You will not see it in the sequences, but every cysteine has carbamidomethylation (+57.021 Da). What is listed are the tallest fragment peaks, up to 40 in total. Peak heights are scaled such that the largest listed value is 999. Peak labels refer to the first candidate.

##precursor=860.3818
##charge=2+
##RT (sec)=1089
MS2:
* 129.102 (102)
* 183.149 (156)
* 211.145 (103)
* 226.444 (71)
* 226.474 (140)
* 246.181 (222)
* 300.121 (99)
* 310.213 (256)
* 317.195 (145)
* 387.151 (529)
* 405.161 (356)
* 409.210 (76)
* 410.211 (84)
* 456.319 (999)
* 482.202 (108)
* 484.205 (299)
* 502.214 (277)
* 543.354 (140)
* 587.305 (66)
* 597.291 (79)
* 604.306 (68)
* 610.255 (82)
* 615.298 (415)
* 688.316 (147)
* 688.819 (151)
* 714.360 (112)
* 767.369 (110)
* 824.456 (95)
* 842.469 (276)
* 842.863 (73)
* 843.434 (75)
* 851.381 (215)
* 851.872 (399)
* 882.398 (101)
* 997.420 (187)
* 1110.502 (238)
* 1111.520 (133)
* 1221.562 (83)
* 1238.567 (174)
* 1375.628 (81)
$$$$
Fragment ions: 317.195: y3 +AAR; 604.306: y6 +TAD; 767.369: y7 +Y; 882.398: y8 +D; 997.420: y9 +D; 1110.502: y10 +L; 1238.567: y11 +Q; 1375.628: y12 +H; 688.316: y12^2; 482.202: b4; 610.255: b5 +Q; 851.381: precursor-H2O^2; 851.872: precursor-NH3^2; 688.819: y12^2 iso1
Peptide: ESQHQLDDYTADAAR
Estimated confidence: 99%
Calculated monoisotopic mass: 1718.7496 Da; Precursor mass error: -0.3 ppm; Backbone bonds with an ion: 8 of 14; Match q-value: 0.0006; Neutral mass: 1718.749 Da

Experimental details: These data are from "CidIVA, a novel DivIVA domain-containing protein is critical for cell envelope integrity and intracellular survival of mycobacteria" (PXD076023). Recorded for this sample: organism: Mycobacterium smegmatis; material: cell lysate immunoprecipitate; treatment: anti-FLAG pull-down; time: 12 h growth. For digestion, trypsin was used. For these measurements the instrument was orbitrap and fragmentation was done by HCD.